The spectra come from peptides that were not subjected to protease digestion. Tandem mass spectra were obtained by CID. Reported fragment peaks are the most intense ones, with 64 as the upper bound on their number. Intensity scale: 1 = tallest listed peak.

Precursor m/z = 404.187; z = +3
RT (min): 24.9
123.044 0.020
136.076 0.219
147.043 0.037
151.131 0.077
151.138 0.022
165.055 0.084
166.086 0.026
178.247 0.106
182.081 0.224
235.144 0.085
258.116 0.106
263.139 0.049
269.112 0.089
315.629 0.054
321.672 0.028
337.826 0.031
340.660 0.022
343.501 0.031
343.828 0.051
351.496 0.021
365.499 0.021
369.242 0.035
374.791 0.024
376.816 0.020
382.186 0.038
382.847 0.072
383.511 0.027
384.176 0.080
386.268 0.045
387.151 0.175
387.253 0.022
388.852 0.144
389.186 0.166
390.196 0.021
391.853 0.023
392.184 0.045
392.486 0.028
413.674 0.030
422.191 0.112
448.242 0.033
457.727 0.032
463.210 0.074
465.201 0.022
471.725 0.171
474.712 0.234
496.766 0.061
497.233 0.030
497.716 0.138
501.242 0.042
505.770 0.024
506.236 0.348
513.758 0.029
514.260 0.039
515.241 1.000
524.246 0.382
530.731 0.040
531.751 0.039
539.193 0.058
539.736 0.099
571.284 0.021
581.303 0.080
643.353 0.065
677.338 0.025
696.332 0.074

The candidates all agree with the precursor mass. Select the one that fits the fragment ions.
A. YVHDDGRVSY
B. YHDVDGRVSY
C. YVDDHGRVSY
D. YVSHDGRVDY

The peptide is YVHDDGRVSY (A).

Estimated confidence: almost certain
Peak identities:
b9(2+) 515.24
y9(2+) 524.25
b9-H2O(2+) 506.24
y8(2+) 474.71
y1 182.08
imm(Y) 136.08
b8(2+) 471.73
b7(2+) 422.19
b4(2+) 258.12
y2 269.11
a2 235.14
y5 581.30
b8-NH3(2+) 463.21
y6 696.33
b5(2+) 315.63
b2 263.14
b3-H2O 382.19
b7-NH3(2+) 413.67